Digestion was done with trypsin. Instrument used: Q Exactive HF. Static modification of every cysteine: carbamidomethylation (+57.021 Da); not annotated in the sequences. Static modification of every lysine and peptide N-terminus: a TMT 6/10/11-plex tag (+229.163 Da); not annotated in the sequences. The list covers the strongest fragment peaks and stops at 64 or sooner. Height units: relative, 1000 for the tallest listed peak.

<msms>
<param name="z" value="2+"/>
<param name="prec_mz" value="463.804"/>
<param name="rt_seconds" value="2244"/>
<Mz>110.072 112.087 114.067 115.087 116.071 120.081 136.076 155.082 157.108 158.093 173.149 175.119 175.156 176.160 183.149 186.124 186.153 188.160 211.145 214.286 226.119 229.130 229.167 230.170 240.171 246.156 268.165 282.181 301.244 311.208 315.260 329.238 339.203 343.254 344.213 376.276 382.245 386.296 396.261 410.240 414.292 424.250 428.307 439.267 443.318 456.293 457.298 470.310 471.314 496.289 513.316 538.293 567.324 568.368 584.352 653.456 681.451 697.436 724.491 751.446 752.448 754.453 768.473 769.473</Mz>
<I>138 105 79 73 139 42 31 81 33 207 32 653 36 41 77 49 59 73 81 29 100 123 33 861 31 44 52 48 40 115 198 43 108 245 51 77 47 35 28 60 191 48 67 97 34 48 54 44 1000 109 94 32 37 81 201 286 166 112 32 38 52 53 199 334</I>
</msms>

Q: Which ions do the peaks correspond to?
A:
175.119  y(1)
246.156  y(2)
456.293  y(4)
513.316  y(5)
584.352  y(6)
343.254  b(1)
414.292  b(2)
471.314  b(3)
568.368  b(4)
681.451  b(5)
157.108  y(1)-18
158.093  y(1)-17
229.130  y(2)-17
439.267  y(4)-17
496.289  y(5)-17
567.324  y(6)-17
315.260  a(1)
386.296  a(2)
443.318  a(3)
653.456  a(5)
155.082  int(GP)
183.149  int(PL-28)
211.145  int(PL)
226.119  int(AGP)
268.165  int(GPL)
282.181  int(PLA)
339.203  int(AGPL)
112.087  immonium R-17
230.170  tag ion

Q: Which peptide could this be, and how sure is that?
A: LAGPLAR (high)

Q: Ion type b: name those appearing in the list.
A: b1, b2, b3, b4 and b5.

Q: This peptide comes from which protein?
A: Smoothelin-like protein 2 (Smtnl2, Q8CI12), residues 52 to 58.

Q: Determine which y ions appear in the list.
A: y1, y2, y4, y5 and y6.